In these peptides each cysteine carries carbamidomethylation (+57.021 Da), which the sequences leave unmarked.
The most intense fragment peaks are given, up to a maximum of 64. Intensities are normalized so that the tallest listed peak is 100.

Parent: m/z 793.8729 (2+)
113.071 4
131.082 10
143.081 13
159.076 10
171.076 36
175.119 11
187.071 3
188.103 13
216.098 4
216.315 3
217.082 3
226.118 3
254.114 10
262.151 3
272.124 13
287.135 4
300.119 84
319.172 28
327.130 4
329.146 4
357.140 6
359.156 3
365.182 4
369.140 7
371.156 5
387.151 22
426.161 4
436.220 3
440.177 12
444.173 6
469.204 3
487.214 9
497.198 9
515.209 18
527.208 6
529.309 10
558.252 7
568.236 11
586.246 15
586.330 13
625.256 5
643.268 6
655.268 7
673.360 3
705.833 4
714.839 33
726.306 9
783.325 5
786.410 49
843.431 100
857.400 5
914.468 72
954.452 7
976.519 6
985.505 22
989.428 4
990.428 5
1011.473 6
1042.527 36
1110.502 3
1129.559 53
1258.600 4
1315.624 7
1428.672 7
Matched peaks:
- y1, 175.12
- y2, 262.15
- y3, 319.17
- y5, 529.31
- y6, 586.33
- y7, 673.36
- y8, 786.41
- y9, 843.43
- y10, 914.47
- y11, 985.51
- y12, 1042.53
- y13, 1129.56
- y14, 1258.60
- y15, 1315.62
- y16, 1428.67
- y16^2+, 714.84
- b2, 159.08
- b3, 272.12
- b4, 329.15
- y16-H2O^2+, 705.83
- b3-H2O, 254.11
- b5-H2O, 440.18
- b6-H2O, 527.21
- b8-H2O, 655.27
- b9-H2O, 726.31
- b10-H2O, 783.33
- a2, 131.08
- int(AA), 143.08
- int(P(+15.99)G), 171.08
- int(GE), 187.07
- int(SGA), 216.10
- int(ES), 217.08
- int(SGAA), 287.14
- int(P(+15.99)GE), 300.12
- int(P(+15.99)GES), 387.15
- int(P(+15.99)GESG), 444.17
- int(P(+15.99)GESGA), 515.21
Candidate: GTP(+15.99)GESGAAGP(+15.99)SGPIGSR, 90%
Modified residues: oxidation on P3 and oxidation on P11; Molecular formula: C63H103N21O27; Error: -1.2 ppm; Intensity explained: 82%; Protein's organism: Mus musculus; Observed mass: 1585.731 Da; Stretches of unproven order: G1-T2, P14-I15

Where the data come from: The study's record names Homo sapiens and Mus musculus. Sample details: strain: HEp3; material: tumor xenograft; health: head and neck squamous cell carcinoma; tumor state: dormant; extract: decellularized ECM-enriched insoluble fraction. The proteins had been digested by trypsin. The instrument in this experiment was LTQ Orbitrap Velos.